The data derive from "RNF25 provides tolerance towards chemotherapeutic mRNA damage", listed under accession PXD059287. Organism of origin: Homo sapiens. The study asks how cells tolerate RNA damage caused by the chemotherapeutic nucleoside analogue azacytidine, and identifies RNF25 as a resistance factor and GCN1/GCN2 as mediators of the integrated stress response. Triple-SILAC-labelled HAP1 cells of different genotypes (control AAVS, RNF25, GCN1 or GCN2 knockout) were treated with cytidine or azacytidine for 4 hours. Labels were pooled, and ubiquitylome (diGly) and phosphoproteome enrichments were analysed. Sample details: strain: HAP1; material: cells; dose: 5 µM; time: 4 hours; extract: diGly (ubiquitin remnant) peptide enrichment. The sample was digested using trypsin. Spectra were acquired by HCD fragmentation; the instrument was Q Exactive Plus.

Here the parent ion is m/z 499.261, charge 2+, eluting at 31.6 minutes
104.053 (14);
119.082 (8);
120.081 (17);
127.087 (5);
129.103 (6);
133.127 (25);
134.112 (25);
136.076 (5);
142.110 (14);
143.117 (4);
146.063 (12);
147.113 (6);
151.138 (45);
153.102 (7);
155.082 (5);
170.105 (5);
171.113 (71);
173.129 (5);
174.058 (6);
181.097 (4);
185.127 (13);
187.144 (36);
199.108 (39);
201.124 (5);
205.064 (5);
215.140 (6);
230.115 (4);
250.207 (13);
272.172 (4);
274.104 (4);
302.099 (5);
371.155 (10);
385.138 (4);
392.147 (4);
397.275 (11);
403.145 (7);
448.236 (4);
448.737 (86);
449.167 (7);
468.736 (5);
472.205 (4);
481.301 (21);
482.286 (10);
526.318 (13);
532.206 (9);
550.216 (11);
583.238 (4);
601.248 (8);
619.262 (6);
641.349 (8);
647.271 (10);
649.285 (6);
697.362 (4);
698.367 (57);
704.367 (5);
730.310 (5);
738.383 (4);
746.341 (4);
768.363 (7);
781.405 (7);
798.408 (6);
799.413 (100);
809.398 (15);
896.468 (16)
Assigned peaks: 799.413 y7, 448.737 y8^2, 171.113 a2, 698.367 y6, 151.138 y1, 199.108 b2, 134.112 y1-NH3, 133.127 y1-H2O, 120.081 Imm-F, 896.468 y8, 250.207 y2, 526.318 y4, 397.275 y3, 647.271 int. PTGDEF, 371.155 int. PTGD, 641.349 y5, 601.248 b6, 449.167 int. GDEF, 781.405 y7-H2O, 403.145 int. TGDE, 302.099 int. GDE, 730.310 b7-H2O, 392.147 int. DEF, 274.104 int. TGD, 583.238 b6-H2O, 472.205 b5, 181.097 b2-H2O
Call: TPTGDEFVK[Label:2H(4)]
Posterior probability: 99%
Other candidates: -
Elemental formula: C44H64[2H]4N10O16 | Calculated mass: 996.5066 Da | Cleavages seen: 8 of 8 | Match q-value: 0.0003 | From protein: DNA polymerase delta catalytic subunit (POLD1, P28340) | Residues: 640-648 | Observed mass: 996.507 Da | Order taken from the database: none